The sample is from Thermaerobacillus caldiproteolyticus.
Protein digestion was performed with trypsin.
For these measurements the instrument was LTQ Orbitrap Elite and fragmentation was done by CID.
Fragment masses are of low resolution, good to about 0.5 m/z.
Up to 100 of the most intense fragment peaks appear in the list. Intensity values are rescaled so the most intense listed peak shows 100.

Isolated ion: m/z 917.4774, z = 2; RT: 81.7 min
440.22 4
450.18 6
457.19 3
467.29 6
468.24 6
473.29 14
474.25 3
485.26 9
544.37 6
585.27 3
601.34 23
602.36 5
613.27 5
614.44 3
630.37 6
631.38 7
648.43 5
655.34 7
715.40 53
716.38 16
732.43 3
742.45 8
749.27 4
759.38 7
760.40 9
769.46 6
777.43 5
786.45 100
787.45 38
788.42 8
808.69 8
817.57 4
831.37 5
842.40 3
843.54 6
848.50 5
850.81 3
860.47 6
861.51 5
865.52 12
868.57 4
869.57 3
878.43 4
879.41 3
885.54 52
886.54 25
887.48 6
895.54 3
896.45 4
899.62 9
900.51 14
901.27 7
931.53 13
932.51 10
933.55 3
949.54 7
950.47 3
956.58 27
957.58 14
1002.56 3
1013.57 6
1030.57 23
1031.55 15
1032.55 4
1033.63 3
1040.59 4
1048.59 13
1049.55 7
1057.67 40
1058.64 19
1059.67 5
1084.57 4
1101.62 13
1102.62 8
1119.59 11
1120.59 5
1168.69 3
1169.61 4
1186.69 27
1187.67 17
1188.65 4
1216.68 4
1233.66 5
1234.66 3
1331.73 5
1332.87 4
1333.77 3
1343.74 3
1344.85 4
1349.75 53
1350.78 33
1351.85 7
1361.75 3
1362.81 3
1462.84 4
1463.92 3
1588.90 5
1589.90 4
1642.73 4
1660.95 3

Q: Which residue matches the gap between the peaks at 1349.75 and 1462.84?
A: A residue mass of 113.08, that of leucine or isoleucine (L/I), matches the observed gap of 113.09.

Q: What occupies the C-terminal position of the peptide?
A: R (arginine).

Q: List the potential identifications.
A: TVGNIYETAVANGANIAR 99%

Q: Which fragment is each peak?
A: [(786.45, "y(8)"), (715.40, "y(7)"), (1349.75, "y(13)"), (885.54, "y(9)"), (1057.67, "y(11)"), (787.45, "y(8) iso1"), (1350.78, "y(13) iso1"), (956.58, "y(10)"), (1186.69, "y(12)"), (886.54, "y(9) iso1"), (601.34, "y(6)"), (1030.57, "b(10)-H2O"), (1058.64, "y(11) iso1"), (1187.67, "y(12) iso1"), (716.38, "y(7) iso1"), (957.58, "y(10) iso1"), (473.29, "y(4)"), (1101.62, "b(11)-H2O"), (931.53, "b(9)-H2O"), (1048.59, "b(10)"), (1119.59, "b(11)"), (485.26, "b(5)"), (760.40, "b(7)-NH3"), (808.69, "y(16)-H2O 2+"), (1049.55, "b(10) iso1"), (759.38, "b(7)-H2O"), (949.54, "b(9)"), (631.38, "b(6)-NH3"), (860.47, "b(8)-H2O"), (630.37, "b(6)-H2O"), (467.29, "b(5)-H2O"), (544.37, "y(5)"), (769.46, "y(8)-NH3"), (777.43, "b(7)"), (1233.66, "b(12)"), (1120.59, "b(11) iso1"), (1588.90, "b(16)"), (648.43, "b(6)"), (602.36, "y(6) iso1"), (1331.73, "y(13)-H2O"), (878.43, "b(8)"), (1332.87, "y(13)-H2O iso1"), (1589.90, "b(16) iso1"), (1169.61, "y(12)-NH3"), (1216.68, "b(12)-NH3"), (1040.59, "y(11)-NH3"), (1462.84, "y(14)"), (868.57, "y(9)-NH3"), (1234.66, "b(12) iso1"), (1168.69, "y(12)-H2O"), (1361.75, "b(14)"), (1343.74, "b(14)-H2O"), (879.41, "b(8) iso1"), (1463.92, "y(14) iso1"), (950.47, "b(9) iso1"), (1362.81, "b(14) iso1"), (474.25, "y(4) iso1")]

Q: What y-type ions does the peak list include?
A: y4, y5, y6, y7, y8, y9, y10, y11, y12, y13 and y14.

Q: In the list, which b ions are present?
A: b5, b6, b7, b8, b9, b10, b11, b12, b14 and b16.

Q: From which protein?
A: SIMPL domain-containing protein (HNR31_001967, A0A7V9Z709), residues 116 to 133.